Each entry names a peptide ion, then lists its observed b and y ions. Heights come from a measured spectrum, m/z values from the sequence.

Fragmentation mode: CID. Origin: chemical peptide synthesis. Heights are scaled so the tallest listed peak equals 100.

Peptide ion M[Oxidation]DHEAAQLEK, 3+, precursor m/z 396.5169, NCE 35
1041.431:1 b9
912.388:1 b8
799.304:8 b7
788.415:3 y7
671.245:20 b6
659.372:7 y6
600.208:17 b5
588.335:36 y5
529.171:22 b4
521.219:27 b9(2+)
520.754:39 y9(2+)
517.298:71 y4
463.241:13 y8(2+)
456.698:12 b8(2+)
400.156:2 b7(2+)
400.129:2 b3
389.239:100 y3
336.126:42 b6(2+)
330.190:5 y6(2+)
300.608:22 b5(2+)
294.671:20 y5(2+)
276.155:19 y2
265.089:7 b4(2+)
263.070:4 b2
259.153:20 y4(2+)
195.123:7 y3(2+)
147.113:16 y1

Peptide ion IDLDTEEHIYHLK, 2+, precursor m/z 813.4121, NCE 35
1512.733:1 y12
1479.711:5 b12
1397.706:2 y11
1366.627:15 b11
1284.622:10 y10
1229.568:22 b10
1169.595:20 y9
1068.547:16 y8
1066.505:28 b9
953.421:20 b8
939.505:23 y7
816.362:1 b7
756.870:21 y12(2+)
740.359:28 b12(2+)
699.357:100 y11(2+)
687.320:3 b6
683.817:43 b11(2+)
673.403:18 y5
642.815:15 y10(2+)
615.288:1 b10(2+)
585.301:21 y9(2+)
560.319:37 y4
558.277:2 b5
534.777:1 y8(2+)
477.214:1 b8(2+)
470.256:1 y7(2+)
457.229:5 b4
405.735:1 y6(2+)
397.256:12 y3
342.202:1 b3
260.197:4 y2
229.118:1 b2

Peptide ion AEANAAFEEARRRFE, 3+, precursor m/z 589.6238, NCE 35
1160.533:1 b11
1004.432:1 b10
963.512:1 y7
933.395:5 b9
848.414:8 y14(2+)
834.469:1 y6
810.406:2 b14(2+)
804.352:1 b8
783.892:100 y13(2+)
763.432:4 y5
748.374:30 y12(2+)
736.871:1 b13(2+)
691.352:17 y11(2+)
675.310:1 b7
655.834:19 y10(2+)
620.315:6 y9(2+)
607.331:1 y4
580.770:5 b11(2+)
546.781:16 y8(2+)
528.241:1 b6
482.260:5 y7(2+)
457.204:2 b5
451.230:1 y3
417.738:5 y6(2+)
386.167:1 b4
382.220:1 y5(2+)
304.169:1 y4(2+)
295.129:1 y2
272.124:1 b3
226.119:1 y3(2+)
201.087:6 b2

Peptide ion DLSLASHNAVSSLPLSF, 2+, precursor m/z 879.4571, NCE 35
1642.880:1 y16
1592.828:1 b16
1505.796:1 b15
1442.764:1 y14
1392.712:1 b14
1329.680:1 y13
1295.659:100 b13
1258.643:1 y12
1182.575:10 b12
1171.611:1 y11
1095.543:9 b11
1034.552:1 y10
1008.511:51 b10
920.509:1 y9
909.442:7 b9
849.472:6 y8
838.405:1 b8
821.944:2 y16(2+)
796.918:15 b16(2+)
765.402:2 y15(2+)
753.402:5 b15(2+)
750.403:27 y7
724.362:1 b7
721.886:1 y14(2+)
696.859:4 b14(2+)
665.344:1 y13(2+)
663.371:4 y6
648.333:3 b13(2+)
591.791:1 b12(2+)
587.304:1 b6
586.309:1 y11(2+)
576.339:11 y5
548.275:1 b11(2+)
504.759:1 b10(2+)
500.271:1 b5
463.255:69 y4
455.225:1 b9(2+)
429.234:1 b4
366.202:1 y3
316.150:1 b3
253.118:1 y2

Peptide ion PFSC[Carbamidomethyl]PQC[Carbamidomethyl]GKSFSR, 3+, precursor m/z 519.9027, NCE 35
1226.541:1 y10
1066.510:2 y9
969.457:1 y8
934.355:1 b8
877.333:1 b7
841.398:2 y7
730.824:33 y12(2+)
717.302:2 b6
692.295:2 b12(2+)
681.368:3 y6
657.290:100 y11(2+)
648.779:5 b11(2+)
624.346:1 y5
613.774:7 y10(2+)
575.244:1 b10(2+)
533.759:20 y9(2+)
496.251:7 y4
492.191:8 b4
485.232:3 y8(2+)
421.203:2 y7(2+)
409.219:1 y3
341.188:4 y6(2+)
332.160:3 b3
262.151:1 y2
245.128:11 b2
205.113:1 y3(2+)
175.119:2 y1

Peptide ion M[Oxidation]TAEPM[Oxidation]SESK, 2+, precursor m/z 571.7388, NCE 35
996.365:3 b9
995.435:4 y9
909.333:7 b8
894.387:34 y8
823.350:42 y7
780.290:2 b7
694.308:100 y6
693.258:11 b6
546.223:6 b5
498.221:6 y9(2+)
450.219:13 y4
449.170:53 b4
447.697:2 y8(2+)
412.179:2 y7(2+)
363.187:2 y3
347.657:12 y6(2+)
320.127:7 b3
299.131:1 y5(2+)
249.090:30 b2
234.145:8 y2

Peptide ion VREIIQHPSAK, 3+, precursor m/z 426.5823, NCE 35
893.520:1 y8
876.505:8 b7
780.436:1 y7
739.446:51 b6
667.352:12 y6
611.388:28 b5
589.836:1 y10(2+)
566.317:29 b10(2+)
539.294:27 y5
530.799:9 b9(2+)
511.785:2 y9(2+)
498.303:32 b4
487.283:2 b8(2+)
447.264:2 y8(2+)
438.756:19 b7(2+)
402.235:100 y4
390.722:2 y7(2+)
385.219:8 b3
370.227:5 b6(2+)
334.180:2 y6(2+)
306.197:4 b5(2+)
305.182:7 y3
270.150:9 y5(2+)
256.177:5 b2
249.655:3 b4(2+)
218.150:4 y2
201.621:3 y4(2+)
193.113:1 b3(2+)
147.113:5 y1

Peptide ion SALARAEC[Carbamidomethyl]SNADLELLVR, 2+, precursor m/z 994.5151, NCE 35
1813.911:16 b17
1716.870:2 y15
1714.843:8 b16
1645.833:1 y14
1601.759:8 b15
1489.732:24 y13
1488.675:21 b14
1418.694:9 y12
1359.632:5 b13
1289.652:22 y11
1246.548:100 b12
1131.521:4 b11
1129.621:8 y10
1060.484:5 b10
1042.589:4 y9
946.441:4 b9
928.546:16 y8
915.481:9 y16(2+)
907.459:6 b17(2+)
859.409:13 b8
858.939:13 y15(2+)
857.925:11 b16(2+)
857.509:11 y7
823.420:4 y14(2+)
801.383:5 b15(2+)
745.369:3 y13(2+)
744.841:16 b14(2+)
742.482:94 y6
699.378:14 b7
680.320:4 b13(2+)
645.330:1 y11(2+)
629.398:6 y5
570.336:4 b6
566.264:3 b11(2+)
565.314:3 y10(2+)
530.746:1 b10(2+)
500.355:23 y4
499.299:9 b5
473.724:2 b9(2+)
387.271:2 y3
343.198:2 b4

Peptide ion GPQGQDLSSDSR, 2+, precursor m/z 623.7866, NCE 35
1092.492:12 y10
1072.454:1 b11
985.422:60 b10
964.433:100 y9
907.412:22 y8
870.395:3 b9
783.363:7 b8
779.353:66 y7
696.331:15 b7
664.326:44 y6
595.276:17 y11(2+)
583.247:21 b6
551.242:73 y5
546.749:16 y10(2+)
482.720:1 y9(2+)
468.220:11 b5
464.210:25 y4
454.209:1 y8(2+)
377.178:8 y3
340.162:5 b4
283.140:5 b3
262.151:53 y2
175.119:1 y1

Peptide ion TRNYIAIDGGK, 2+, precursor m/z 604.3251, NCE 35
1061.537:20 b10
1004.516:8 b9
950.494:9 y9
947.495:100 b8
836.451:4 y8
832.468:35 b7
719.383:21 b6
673.388:3 y7
648.346:21 b5
560.304:27 y6
553.801:5 y10(2+)
535.262:4 b4
531.272:4 b10(2+)
489.267:14 y5
474.251:3 b8(2+)
376.183:34 y4
372.199:2 b3
360.195:1 b6(2+)
337.198:1 y7(2+)
280.656:1 y6(2+)
261.156:65 y3
258.156:7 b2
245.137:1 y5(2+)
204.134:4 y2

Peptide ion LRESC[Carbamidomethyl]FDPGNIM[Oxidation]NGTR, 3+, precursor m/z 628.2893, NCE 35
1289.594:1 b11
1237.563:1 y11
1176.510:2 b10
1090.495:3 y10
1062.467:2 b9
1005.446:3 b8
975.468:17 y9
908.393:60 b7
885.388:8 y15(2+)
878.415:11 y8
854.875:3 b15(2+)
821.393:10 y7
807.338:5 y14(2+)
804.351:6 b14(2+)
793.366:11 b6
775.840:6 b13(2+)
742.816:4 y13(2+)
718.818:11 b12(2+)
707.350:15 y6
699.300:4 y12(2+)
646.298:14 b5
645.301:28 b11(2+)
619.285:61 y11(2+)
594.266:34 y5
588.759:17 b10(2+)
545.751:11 y10(2+)
531.737:7 b9(2+)
503.227:6 b8(2+)
488.237:80 y9(2+)
486.267:5 b4
454.700:100 b7(2+)
447.231:13 y4
439.711:3 y8(2+)
411.200:5 y7(2+)
399.235:4 b3
397.187:6 b6(2+)
354.179:6 y6(2+)
333.188:5 y3
297.637:3 y5(2+)
276.167:2 y2
270.192:5 b2
224.119:1 y4(2+)
200.121:1 b3(2+)
175.119:1 y1